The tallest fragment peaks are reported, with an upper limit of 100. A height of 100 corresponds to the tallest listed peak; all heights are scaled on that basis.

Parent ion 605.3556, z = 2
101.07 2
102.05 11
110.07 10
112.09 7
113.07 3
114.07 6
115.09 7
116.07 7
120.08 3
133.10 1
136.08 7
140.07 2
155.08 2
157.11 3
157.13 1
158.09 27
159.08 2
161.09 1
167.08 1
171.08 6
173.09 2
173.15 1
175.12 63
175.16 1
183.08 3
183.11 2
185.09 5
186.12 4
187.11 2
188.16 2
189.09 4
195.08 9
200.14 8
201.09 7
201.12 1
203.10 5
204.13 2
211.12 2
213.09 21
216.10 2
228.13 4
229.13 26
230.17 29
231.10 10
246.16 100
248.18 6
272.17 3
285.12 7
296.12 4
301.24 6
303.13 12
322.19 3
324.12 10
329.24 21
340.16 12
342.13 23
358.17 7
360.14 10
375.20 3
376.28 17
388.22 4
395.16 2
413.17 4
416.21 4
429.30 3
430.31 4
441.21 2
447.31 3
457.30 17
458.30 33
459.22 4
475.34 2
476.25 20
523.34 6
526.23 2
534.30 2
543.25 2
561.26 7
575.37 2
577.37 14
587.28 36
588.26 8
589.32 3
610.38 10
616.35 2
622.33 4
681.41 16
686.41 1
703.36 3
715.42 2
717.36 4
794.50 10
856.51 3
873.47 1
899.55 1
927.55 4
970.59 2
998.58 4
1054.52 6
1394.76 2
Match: STNIIASFK(+229.16)
Assignment confidence: high, 90%
PTMs: a TMT 6/10/11-plex tag on K9; Error: -0.1 ppm; Bonds covered: 7 of 8; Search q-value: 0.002; Source protein: Potassium-transporting ATPase alpha chain 1 (ATP4A, P20648); Residues: 165-173; Taxon: Homo sapiens; Residues the ladder does not order: S1-T2
Peak annotations: 230.17 = intact tag | 376.28 = y1 | 681.41 = y4 | 303.13 = b3 | 610.38 = y3 | 794.50 = y5 | 285.12 = b3-H2O | 523.34 = y2 | 171.08 = b2-H2O | 388.22 = a4 | 416.21 = b4 | 189.09 = b2 | 120.08 = imm(F) | 161.09 = a2

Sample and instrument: The sample derives from Homo sapiens. Digestion enzyme: trypsin. These spectra were measured on Q Exactive HF-X. Where isotope peaks gave a fragment's charge, it was converted to its singly charged m/z.